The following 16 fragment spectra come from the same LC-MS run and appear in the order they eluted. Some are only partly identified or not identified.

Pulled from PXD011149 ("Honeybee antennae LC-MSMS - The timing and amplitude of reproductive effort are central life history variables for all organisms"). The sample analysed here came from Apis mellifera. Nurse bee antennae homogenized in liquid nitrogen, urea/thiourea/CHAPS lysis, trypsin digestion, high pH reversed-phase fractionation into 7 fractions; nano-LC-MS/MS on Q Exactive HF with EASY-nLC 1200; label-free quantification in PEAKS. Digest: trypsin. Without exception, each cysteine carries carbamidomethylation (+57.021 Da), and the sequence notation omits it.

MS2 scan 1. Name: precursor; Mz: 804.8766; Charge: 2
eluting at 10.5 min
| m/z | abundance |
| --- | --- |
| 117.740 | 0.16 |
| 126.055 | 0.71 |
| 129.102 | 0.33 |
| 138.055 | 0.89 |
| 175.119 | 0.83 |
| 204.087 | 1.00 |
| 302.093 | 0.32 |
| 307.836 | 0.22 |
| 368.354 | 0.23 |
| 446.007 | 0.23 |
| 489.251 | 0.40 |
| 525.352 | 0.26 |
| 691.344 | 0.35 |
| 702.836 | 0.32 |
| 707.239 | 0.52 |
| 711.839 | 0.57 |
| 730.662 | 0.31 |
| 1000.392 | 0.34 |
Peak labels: none
Assignment: no peptide assigned
Measured neutral mass: 1607.739 Da

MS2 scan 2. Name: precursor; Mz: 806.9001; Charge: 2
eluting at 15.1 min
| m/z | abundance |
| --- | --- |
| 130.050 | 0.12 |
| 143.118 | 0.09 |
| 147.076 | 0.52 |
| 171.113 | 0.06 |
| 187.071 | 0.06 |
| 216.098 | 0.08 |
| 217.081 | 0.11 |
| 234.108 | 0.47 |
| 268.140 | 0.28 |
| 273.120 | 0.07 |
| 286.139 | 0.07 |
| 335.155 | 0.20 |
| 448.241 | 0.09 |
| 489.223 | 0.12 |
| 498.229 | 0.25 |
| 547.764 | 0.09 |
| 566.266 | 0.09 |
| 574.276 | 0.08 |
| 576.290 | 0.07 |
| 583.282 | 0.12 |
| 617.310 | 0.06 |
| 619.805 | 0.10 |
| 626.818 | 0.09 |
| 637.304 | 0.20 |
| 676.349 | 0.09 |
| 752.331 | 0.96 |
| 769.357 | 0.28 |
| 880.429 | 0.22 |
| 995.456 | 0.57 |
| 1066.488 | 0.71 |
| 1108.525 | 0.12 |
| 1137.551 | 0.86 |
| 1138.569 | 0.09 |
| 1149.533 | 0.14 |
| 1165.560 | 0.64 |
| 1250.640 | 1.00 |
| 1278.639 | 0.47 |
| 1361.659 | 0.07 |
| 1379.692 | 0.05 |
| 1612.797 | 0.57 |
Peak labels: none
Assignment: unknown
Measured neutral mass: 1611.786 Da

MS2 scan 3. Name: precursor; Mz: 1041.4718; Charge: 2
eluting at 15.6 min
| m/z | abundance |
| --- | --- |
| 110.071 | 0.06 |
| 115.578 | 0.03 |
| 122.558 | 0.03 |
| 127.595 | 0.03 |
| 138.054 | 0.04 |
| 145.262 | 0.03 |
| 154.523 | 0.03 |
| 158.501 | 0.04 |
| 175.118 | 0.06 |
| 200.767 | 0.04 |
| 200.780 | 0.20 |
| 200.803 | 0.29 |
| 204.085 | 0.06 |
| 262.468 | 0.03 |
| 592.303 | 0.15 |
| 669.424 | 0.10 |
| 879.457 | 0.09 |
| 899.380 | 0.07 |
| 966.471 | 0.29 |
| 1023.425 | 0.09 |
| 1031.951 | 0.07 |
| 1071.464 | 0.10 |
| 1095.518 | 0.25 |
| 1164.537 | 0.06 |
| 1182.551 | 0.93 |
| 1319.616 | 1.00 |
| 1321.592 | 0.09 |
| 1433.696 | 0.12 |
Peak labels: none
Assignment: no peptide assigned
Measured neutral mass: 2080.929 Da

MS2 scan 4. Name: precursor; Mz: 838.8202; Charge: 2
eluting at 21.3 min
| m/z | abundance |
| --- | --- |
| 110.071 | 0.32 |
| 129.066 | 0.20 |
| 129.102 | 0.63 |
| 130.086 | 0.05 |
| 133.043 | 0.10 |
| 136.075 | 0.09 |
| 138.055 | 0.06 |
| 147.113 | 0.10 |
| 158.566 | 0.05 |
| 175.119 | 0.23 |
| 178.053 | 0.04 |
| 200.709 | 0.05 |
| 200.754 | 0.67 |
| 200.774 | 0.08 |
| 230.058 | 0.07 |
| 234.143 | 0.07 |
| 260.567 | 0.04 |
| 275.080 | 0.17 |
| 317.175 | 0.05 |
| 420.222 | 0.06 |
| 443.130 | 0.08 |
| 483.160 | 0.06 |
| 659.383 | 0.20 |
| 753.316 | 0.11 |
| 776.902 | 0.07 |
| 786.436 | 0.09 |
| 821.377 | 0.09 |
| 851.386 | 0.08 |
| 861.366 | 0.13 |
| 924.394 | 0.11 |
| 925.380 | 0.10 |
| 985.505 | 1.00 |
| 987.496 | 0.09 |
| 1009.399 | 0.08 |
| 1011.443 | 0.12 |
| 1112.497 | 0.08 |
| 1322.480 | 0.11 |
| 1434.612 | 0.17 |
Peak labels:
y1 +K 147.113
y3 +CI 420.222
y6 +GM[Oxidation]E 753.316
y8 +GD 925.380
b2 +CN 275.080
y1-H2O 129.102
y1-NH3 130.086
b4-NH3 443.130
a1 133.043
imm. Y 136.075
Assignment: CNQGYEGDGM[Oxidation]ECIK
How sure: 85%
Formula: C65H101N19O27S3
Calculated monoisotopic mass: 1675.6276 Da
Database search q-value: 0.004
Measured neutral mass: 1675.626 Da

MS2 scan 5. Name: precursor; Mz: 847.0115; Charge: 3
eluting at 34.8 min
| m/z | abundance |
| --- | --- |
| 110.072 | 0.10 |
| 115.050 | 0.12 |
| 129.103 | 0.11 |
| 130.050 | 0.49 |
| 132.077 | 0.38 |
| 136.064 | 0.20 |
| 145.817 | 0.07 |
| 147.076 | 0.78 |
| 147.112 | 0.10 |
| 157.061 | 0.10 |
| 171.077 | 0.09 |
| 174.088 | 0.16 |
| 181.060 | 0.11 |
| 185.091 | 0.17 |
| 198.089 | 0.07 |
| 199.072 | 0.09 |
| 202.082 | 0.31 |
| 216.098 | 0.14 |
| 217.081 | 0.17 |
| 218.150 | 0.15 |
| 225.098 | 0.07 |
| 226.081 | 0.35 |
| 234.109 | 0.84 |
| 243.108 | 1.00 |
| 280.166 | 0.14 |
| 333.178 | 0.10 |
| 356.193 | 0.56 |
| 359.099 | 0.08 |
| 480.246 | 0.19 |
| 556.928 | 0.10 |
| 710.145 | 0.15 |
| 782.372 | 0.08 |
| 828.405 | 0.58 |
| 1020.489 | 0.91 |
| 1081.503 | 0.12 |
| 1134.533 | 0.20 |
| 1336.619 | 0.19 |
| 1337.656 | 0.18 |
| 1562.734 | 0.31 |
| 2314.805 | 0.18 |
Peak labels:
y1 +Q 147.076
y2 +S 234.109
b2 +NS 202.082
y1-NH3 130.050
y2-H2O 216.098
y2-NH3 217.081
a2 174.088
imm. H 110.072
Assignment: NSEDDDCLIVHDDNMQTTTTSQ
How sure: 60%
Measured neutral mass: 2538.013 Da

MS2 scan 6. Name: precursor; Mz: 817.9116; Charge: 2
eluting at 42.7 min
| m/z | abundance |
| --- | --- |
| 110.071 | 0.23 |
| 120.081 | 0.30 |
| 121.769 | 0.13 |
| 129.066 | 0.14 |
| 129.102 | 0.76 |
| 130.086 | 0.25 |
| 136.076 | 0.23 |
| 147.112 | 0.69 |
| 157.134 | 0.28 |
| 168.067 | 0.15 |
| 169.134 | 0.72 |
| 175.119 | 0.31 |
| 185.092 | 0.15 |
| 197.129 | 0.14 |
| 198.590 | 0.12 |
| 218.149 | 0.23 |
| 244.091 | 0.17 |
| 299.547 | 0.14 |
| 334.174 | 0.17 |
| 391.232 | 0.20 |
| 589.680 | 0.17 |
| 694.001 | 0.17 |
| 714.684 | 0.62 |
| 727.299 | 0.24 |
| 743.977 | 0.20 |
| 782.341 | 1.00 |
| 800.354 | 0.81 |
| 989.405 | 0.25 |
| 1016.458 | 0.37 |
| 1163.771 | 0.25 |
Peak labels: none
Assignment: not identified
Measured neutral mass: 1633.809 Da

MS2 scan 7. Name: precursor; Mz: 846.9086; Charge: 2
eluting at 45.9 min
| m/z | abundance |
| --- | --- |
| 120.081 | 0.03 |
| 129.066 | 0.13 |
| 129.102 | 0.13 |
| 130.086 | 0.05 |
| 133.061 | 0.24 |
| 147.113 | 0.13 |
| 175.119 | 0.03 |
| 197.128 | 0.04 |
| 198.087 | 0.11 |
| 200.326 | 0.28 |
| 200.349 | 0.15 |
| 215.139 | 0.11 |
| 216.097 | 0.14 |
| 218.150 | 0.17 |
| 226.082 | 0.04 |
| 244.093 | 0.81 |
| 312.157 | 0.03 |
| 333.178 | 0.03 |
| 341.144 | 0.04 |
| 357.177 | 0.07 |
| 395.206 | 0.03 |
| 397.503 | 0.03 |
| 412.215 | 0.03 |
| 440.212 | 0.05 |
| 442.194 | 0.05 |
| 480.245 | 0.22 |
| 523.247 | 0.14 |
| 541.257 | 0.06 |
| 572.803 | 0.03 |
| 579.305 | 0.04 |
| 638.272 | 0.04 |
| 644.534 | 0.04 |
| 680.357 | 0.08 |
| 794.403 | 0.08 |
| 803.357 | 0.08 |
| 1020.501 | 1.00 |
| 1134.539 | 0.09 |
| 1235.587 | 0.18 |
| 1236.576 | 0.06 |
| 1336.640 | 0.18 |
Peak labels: none
Assignment: none found
Measured neutral mass: 1691.803 Da

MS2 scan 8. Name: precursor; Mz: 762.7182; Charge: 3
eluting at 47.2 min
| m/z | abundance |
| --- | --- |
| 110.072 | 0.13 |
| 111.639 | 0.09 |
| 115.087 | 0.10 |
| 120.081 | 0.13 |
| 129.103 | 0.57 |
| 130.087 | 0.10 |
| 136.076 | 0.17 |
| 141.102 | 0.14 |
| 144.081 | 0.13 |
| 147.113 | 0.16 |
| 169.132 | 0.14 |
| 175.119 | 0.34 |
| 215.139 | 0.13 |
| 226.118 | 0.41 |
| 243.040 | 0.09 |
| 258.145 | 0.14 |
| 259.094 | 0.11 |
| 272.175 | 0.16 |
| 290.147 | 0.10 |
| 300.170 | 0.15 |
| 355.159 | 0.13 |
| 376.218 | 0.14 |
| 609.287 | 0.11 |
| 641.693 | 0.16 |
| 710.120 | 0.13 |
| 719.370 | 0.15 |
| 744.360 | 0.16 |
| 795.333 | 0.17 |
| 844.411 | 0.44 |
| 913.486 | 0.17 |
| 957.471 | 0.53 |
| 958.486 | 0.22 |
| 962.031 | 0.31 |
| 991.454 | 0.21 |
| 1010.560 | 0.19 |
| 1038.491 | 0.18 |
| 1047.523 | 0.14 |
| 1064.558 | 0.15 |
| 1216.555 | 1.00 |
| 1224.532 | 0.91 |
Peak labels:
y1 +K 147.113
y3 +TQ 376.218
y8 991.454
y10 +PQ 1216.555
b7 844.411
b8 +I 957.471
y1-H2O 129.103
y1-NH3 130.087
y2-NH3 258.145
int. PQE 355.159
Assignment: TKEENLEILPQEDEELTQK
How sure: 90%
Formula: C97H160N24O39
Calculated monoisotopic mass: 2285.1275 Da
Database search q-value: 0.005
Measured neutral mass: 2285.133 Da

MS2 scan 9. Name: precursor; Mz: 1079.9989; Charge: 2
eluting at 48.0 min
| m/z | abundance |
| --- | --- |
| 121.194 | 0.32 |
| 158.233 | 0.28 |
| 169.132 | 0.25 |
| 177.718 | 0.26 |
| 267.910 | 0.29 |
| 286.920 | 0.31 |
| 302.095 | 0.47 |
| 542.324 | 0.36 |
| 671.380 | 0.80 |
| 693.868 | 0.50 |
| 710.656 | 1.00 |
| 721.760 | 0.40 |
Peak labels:
b5 542.324
b6-H2O 671.380
Assignment: LGDKKFQESTASDSTCQEK
How sure: 35%
Measured neutral mass: 2157.983 Da

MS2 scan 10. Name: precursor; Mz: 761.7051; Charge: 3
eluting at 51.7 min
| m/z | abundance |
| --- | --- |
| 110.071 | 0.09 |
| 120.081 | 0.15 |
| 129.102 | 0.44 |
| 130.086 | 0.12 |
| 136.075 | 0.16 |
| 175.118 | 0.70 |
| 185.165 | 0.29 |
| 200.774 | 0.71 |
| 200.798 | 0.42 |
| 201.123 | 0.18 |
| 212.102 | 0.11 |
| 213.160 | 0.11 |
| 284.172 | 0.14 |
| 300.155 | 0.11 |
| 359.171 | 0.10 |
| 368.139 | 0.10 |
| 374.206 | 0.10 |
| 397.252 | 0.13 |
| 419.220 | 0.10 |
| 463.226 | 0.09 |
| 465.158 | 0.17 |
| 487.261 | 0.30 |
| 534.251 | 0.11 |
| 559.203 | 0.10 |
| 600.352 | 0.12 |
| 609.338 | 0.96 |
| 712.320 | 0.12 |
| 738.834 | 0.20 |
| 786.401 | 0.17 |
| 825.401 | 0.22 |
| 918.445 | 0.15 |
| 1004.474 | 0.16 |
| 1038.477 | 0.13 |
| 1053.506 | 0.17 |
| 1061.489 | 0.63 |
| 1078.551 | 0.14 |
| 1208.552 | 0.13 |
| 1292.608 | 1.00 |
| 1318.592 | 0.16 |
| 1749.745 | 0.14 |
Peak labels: none
Assignment: unidentified
Measured neutral mass: 2282.093 Da

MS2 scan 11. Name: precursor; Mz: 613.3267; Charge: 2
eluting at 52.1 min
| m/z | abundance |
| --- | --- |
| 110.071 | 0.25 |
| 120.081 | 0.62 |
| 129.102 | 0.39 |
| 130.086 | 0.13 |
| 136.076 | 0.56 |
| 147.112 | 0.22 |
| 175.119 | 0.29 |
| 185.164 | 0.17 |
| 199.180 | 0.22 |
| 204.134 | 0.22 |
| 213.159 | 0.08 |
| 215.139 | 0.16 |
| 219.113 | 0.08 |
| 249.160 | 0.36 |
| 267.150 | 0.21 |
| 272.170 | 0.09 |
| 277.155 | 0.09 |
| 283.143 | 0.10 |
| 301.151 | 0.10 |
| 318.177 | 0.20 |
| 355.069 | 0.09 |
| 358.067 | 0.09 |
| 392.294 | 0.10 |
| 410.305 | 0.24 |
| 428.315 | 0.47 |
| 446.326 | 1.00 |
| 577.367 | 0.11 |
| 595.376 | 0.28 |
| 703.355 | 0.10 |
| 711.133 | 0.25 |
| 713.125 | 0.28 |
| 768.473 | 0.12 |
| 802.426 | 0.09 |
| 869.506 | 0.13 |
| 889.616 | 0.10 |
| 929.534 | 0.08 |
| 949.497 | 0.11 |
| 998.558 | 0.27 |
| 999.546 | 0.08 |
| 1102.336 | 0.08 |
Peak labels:
y1 +K 147.112
y6 703.355
y7 +V 802.426
y8 +F 949.497
b2 +LY 277.155
y1-H2O 129.102
y1-NH3 130.086
a2 249.160
imm. F 120.081
imm. Y 136.076
Assignment: LYFVDIEAQK
How sure: 85%
Formula: C58H88N12O17
Calculated monoisotopic mass: 1224.6390 Da
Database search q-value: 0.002
Measured neutral mass: 1224.639 Da

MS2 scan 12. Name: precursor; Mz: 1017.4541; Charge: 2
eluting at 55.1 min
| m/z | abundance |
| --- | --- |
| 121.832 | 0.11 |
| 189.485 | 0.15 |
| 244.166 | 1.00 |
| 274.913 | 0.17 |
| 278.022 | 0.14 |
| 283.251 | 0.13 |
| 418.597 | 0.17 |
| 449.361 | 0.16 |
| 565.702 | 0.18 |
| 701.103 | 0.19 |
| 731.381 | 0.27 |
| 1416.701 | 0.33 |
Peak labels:
y6 731.381
Assignment: MHNDDADIDYINERNAK
How sure: 60%
Measured neutral mass: 2032.894 Da

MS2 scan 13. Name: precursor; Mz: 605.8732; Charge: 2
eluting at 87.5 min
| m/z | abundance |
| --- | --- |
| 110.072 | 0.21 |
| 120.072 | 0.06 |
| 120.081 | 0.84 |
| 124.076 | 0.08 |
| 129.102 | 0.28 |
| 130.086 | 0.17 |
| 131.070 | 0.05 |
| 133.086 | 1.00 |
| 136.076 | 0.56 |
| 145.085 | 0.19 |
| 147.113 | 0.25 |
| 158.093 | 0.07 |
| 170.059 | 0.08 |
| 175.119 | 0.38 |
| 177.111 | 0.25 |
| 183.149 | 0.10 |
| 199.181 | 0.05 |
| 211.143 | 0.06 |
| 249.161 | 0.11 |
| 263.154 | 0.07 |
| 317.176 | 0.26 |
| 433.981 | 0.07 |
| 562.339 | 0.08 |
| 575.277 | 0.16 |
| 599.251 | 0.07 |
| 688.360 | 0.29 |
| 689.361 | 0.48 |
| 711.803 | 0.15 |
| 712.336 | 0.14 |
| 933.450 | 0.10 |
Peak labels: none
Assignment: not identified
Measured neutral mass: 1209.732 Da

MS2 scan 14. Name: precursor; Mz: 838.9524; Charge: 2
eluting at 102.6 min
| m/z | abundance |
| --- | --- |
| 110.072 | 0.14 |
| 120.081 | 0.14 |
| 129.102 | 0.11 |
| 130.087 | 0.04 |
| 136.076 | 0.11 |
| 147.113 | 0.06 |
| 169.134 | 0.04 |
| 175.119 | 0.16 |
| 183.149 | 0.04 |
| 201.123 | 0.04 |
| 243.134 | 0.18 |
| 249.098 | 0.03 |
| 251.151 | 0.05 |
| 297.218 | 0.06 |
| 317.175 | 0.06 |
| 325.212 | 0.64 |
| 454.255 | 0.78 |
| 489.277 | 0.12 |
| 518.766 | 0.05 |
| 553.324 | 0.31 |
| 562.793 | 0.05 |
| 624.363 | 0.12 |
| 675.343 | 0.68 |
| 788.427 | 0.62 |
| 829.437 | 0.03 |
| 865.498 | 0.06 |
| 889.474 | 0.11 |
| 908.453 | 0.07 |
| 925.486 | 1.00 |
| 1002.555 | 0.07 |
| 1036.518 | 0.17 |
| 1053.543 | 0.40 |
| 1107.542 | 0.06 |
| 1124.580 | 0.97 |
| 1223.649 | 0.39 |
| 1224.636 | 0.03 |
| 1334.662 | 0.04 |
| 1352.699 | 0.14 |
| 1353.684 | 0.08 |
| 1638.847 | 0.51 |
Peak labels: none
Assignment: unidentified
Measured neutral mass: 1675.890 Da

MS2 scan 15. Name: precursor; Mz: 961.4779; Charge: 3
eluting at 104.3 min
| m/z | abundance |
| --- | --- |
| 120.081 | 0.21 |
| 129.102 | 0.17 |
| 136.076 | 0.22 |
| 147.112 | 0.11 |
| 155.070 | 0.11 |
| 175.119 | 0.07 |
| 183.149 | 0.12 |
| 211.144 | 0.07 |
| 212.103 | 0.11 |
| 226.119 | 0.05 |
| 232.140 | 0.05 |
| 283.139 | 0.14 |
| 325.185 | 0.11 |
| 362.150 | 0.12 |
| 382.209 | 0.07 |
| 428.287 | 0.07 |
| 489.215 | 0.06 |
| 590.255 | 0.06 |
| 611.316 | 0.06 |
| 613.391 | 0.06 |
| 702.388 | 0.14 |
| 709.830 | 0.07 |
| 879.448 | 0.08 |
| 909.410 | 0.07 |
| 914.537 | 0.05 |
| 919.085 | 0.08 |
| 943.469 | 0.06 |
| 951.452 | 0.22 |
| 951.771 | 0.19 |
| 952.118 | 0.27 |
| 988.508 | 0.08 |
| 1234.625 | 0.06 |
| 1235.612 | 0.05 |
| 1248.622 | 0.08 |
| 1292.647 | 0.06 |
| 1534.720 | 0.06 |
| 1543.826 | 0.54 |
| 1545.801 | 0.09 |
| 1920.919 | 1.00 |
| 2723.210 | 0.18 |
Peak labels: none
Assignment: not identified
Measured neutral mass: 2881.412 Da

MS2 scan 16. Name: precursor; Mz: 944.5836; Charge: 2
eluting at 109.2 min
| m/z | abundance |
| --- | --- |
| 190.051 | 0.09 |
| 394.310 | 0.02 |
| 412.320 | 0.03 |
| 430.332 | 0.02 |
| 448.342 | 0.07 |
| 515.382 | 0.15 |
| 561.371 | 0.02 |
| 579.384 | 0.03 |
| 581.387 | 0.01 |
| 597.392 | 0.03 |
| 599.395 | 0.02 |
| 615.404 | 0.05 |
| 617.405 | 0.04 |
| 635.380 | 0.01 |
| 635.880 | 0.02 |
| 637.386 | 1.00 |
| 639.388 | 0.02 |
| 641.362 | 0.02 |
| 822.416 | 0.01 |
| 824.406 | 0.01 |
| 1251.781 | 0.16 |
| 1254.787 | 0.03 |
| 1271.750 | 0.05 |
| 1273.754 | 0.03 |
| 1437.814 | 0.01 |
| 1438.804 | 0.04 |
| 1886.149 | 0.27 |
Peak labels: none
Assignment: unknown
Measured neutral mass: 1887.153 Da